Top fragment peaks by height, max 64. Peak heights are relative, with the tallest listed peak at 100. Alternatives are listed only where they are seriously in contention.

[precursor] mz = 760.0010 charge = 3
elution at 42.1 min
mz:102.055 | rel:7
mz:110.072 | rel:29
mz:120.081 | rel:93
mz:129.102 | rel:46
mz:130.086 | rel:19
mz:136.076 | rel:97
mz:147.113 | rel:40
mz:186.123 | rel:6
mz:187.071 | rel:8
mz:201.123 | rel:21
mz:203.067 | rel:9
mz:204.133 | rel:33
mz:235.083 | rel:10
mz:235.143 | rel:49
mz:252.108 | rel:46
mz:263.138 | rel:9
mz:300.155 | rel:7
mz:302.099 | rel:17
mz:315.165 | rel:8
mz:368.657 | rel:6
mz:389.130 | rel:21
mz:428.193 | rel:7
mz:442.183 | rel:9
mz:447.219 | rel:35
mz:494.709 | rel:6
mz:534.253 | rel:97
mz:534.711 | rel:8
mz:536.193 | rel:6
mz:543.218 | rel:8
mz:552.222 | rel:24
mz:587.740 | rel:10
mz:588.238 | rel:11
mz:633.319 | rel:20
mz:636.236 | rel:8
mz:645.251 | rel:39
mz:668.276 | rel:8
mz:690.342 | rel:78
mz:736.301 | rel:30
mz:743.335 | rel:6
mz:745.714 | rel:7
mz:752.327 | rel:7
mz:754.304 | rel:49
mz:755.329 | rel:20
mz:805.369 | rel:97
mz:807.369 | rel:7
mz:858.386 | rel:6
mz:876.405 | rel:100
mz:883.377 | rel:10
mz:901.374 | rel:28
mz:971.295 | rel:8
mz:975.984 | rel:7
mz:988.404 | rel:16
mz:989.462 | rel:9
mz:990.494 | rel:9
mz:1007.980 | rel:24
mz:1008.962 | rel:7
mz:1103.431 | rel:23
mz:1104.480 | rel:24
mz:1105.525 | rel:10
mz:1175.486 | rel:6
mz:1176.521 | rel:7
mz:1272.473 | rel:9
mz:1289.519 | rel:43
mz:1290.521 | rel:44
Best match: NHPSSSGSFSDADLADGVSGGEGK
Probability: 99%
Also possible: n/a
Modified residues: none
Formula: C92H140N28O40
Theoretical neutral mass: 2276.9782 Da
Share of listed intensity explained: 71%
Bond coverage: 15 of 23
Taxon: Homo sapiens
Neutral mass: 2276.981 Da
Order taken from the database: N1-H2, P3-S8, G20-E22
Peak annotations: {"147.113": "y_1", "204.133": "y_2", "447.219": "y_5", "534.253": "y_6", "633.319": "y_7", "690.342": "y_8", "805.369": "y_9", "876.405": "y_10", "252.108": "b_2", "754.304": "b_8", "901.374": "b_9", "988.404": "b_10", "494.709": "b_10²⁺", "1103.431": "b_11", "552.222": "b_11²⁺", "587.740": "b_12²⁺", "645.251": "b_13²⁺", "129.102": "y_1-H2O", "130.086": "y_1-NH3", "186.123": "y_2-H2O", "315.165": "y_3-H2O", "858.386": "y_10-H2O", "235.083": "b_2-NH3", "736.301": "b_8-H2O", "368.657": "b_8-H2O²⁺", "883.377": "b_9-H2O", "442.183": "b_9-H2O²⁺", "543.218": "b_11-H2O²⁺", "1272.473": "b_13-NH3", "187.071": "int. DA", "203.067": "int. SD", "300.155": "int. ADL", "302.099": "int. DAD", "389.130": "int. SDAD", "102.055": "immonium E", "110.072": "immonium H", "120.081": "immonium F", "588.238": "b_12²⁺ iso1"}

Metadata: Organism: Homo sapiens. Method used for fragmentation: HCD.